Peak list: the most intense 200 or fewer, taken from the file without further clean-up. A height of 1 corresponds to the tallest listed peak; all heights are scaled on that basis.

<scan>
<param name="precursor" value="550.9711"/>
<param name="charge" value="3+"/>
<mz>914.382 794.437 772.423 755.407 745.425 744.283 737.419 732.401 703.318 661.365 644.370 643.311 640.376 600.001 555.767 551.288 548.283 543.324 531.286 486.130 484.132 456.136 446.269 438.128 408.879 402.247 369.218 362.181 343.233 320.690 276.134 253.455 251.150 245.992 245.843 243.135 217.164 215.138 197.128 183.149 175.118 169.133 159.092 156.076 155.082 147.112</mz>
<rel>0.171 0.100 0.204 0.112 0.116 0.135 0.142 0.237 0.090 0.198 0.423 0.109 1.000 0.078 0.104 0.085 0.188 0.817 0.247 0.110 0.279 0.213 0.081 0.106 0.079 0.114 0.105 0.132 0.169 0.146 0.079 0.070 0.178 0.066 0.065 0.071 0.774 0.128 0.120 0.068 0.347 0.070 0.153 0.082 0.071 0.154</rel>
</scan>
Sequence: HLEPALAFQLELNR
Estimated confidence: high
Close rivals: none in contention
Modifications: none | Formula: C75H119N21O21 | Matched intensity: 28% | Backbone bonds with an ion: 9 of 13 | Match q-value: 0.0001 | Observed mass: 1649.891 Da | Residues the ladder does not order: H1-L2, E3-A5, L12-N13
What each peak is: 644.37 is y5, 175.12 is y1, 531.29 is y4, 732.40 is b7, 772.42 is y6, 661.37 is b6, 548.28 is b5, 251.15 is b2, 362.18 is b3-H2O, 402.25 is y3, 755.41 is y6-NH3

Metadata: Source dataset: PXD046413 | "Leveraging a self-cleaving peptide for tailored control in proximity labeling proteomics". The sample analysed here came from Homo sapiens. The sample was digested using trypsin. Instrument of acquisition: Q Exactive HF. Fragment peaks have been charge-reduced to 1+ wherever their charge could be determined.